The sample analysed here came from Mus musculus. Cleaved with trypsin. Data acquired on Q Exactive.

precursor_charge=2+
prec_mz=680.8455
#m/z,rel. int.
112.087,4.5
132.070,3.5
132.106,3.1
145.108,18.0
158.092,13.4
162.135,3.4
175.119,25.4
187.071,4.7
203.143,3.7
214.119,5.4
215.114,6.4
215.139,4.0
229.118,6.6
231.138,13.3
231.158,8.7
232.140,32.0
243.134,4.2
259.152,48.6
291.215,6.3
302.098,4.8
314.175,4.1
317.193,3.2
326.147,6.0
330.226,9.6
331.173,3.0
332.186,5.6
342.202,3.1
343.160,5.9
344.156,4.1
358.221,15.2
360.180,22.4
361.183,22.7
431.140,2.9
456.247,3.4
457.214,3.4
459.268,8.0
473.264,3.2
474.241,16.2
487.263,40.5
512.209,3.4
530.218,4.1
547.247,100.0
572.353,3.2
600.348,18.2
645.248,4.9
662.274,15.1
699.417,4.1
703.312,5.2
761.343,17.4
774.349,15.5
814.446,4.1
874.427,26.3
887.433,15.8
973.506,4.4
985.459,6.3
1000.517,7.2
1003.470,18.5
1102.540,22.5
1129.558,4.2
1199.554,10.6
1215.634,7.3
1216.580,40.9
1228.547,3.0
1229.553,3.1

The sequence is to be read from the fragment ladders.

With m/z 680.8455 and charge 2+, the precursor has a neutral mass of 1359.676 Da.

y series, reading in from the C-terminus, initial value water plus a proton (19.018):
y1 175.119: +156.101 = R
y2 232.140: +57.021 = G
y3 361.183: +129.043 = E
y 547.247: +186.064 = a mass that would fit W, or A + D, or E + G
y 662.274: +115.027 = D
y 761.343: +99.069 = V
y 874.427: +113.084 = L/I
y 1003.470: +129.043 = E
y 1102.540: +99.070 = V
Delta mass, final y ion to intact peptide (MH+): 258.14 = N with the terminal +144.10

Beginning at a proton (1.007), read the b ions from the N-terminus:
b1 259.152: +258.145 = N with the terminal +144.10
b2 358.221: +99.069 = V
b3 487.263: +129.042 = E
b4 600.348: +113.085 = L/I
b5 699.417: +99.069 = V
b6 814.446: +115.029 = D
b 1000.517: +186.071 = a mass that would fit W, or A + D, or E + G
b 1129.558: +129.041 = E
Between the last b ion and the whole peptide (MH+ - H2O): 213.12 = a mass that would fit G + R, or N + V

Together the steps give (itraq4)-NVELVD[gap 186.071]EGR, with each open stretch written as its mass. Mass does not tell L from I, so L stands for either.

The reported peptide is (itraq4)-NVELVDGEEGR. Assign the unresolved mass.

186.071: GE, 186.064 by calculation
Total: 1359.675 Da calculated, 1359.676 Da from the precursor.

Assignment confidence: almost certain, 99%
Explained peaks: 175.119 y1 +R; 232.140 y2 +G; 361.183 y3 +E; 547.247 y5 +GE; 662.274 y6 +D; 761.343 y7 +V; 874.427 y8 +L; 1003.470 y9 +E; 1102.540 y10 +V; 259.152 b1 +(itraq4)-N; 358.221 b2 +V; 487.263 b3 +E; 600.348 b4 +L; 699.417 b5 +V; 814.446 b6 +D; 1000.517 b8 +GE; 1129.558 b9 +E; 158.092 y1-NH3; 215.114 y2-NH3; 344.156 y3-NH3; 530.218 y5-NH3; 645.248 y6-NH3; 985.459 y9-H2O; 231.158 a1; 330.226 a2; 459.268 a3; 572.353 a4; 187.071 int(GE); 215.139 int(EL-CO); 229.118 int(VE); 243.134 int(EL); 302.098 int(DGE); 342.202 int(VEL); 431.140 int(DGEE); 112.087 imm(R-NH3); 145.108 cleaved tag